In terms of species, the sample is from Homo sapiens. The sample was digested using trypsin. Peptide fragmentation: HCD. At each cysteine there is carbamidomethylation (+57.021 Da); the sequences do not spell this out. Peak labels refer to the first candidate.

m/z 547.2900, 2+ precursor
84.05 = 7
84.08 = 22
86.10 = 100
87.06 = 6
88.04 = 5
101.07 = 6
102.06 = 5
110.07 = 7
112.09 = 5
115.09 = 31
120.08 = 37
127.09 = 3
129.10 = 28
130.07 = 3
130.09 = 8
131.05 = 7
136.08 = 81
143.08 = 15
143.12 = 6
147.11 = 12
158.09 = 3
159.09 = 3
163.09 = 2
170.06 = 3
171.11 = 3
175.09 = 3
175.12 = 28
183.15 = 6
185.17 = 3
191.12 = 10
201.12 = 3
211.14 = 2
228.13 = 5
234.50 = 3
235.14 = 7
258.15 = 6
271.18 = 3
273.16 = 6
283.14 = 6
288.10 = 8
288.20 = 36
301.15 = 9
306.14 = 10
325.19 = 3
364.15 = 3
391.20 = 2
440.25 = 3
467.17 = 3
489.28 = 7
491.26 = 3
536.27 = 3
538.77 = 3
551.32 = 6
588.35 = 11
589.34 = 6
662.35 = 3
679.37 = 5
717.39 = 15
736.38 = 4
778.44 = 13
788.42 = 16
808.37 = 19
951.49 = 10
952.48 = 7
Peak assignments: 175.12 is y1 +R, 288.20 is y2 +L, 489.28 is y4 +NS, 588.35 is y5 +V, 717.39 is y6 +E, 788.42 is y7 +A, 951.49 is y8 +Y, 143.08 is b1 +(+43.01)-V, 306.14 is b2 +Y, 158.09 is y1-NH3, 271.18 is y2-NH3, 115.09 is a1, 538.77 is parent-NH3++, 201.12 is int. SL, 283.14 is int. VNS-H2O, 301.15 is int. VNS, 364.15 is int. YAE, 84.05 is Imm-E-H2O, 86.10 is Imm-L/I, 87.06 is Imm-N, 102.06 is Imm-E, 112.09 is Imm-R-NH3, 136.08 is Imm-Y
Best hit: (+43.01)-VYAEVNSLR, very likely
Formula: C47H76N14O16
Theoretical neutral mass: 1092.5564 Da
Share of listed intensity explained: 58%
Protein match: Casein kinase II subunit alpha' (CSNK2A2, P19784)
Species: Homo sapiens